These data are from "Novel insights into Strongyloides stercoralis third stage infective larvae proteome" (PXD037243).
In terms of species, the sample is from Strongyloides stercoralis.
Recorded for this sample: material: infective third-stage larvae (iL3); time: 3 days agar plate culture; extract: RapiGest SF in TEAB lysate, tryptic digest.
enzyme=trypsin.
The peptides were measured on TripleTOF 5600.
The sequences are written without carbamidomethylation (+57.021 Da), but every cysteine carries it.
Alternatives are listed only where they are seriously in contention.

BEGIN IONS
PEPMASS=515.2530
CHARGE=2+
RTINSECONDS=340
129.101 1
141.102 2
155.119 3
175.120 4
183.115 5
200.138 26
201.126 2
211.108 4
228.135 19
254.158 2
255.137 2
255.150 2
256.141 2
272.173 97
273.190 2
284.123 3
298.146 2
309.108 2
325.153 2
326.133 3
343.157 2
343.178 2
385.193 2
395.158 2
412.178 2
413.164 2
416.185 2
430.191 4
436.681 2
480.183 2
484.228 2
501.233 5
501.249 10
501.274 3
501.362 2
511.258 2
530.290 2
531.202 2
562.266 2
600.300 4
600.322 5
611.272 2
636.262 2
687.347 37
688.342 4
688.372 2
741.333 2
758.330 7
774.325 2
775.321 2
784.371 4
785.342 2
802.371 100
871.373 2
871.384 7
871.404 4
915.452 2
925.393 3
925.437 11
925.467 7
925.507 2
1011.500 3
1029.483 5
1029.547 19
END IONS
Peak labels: 175.120 = y1 +R; 272.173 = y2 +P; 501.249 = y4 +ND; 600.300 = y5 +V; 687.347 = y6 +S; 802.371 = y7 +D; 915.452 = y8 +L; 228.135 = b2 +NL; 343.157 = b3 +D; 430.191 = b4 +S; 758.330 = b7 +VND; 784.371 = y7-H2O; 785.342 = y7-NH3; 211.108 = b2-NH3; 325.153 = b3-H2O; 326.133 = b3-NH3; 412.178 = b4-H2O; 413.164 = b4-NH3; 511.258 = b5-H2O; 200.138 = a2
Interpretation: NLDSVNDPR, probability 99%
Mods: none
Cleavages seen: 7 of 8
Protein match: Calcium-transporting ATPase (A0A0K0E519)
Protein's organism: Strongyloides stercoralis
Residues the ladder does not order: N6-D7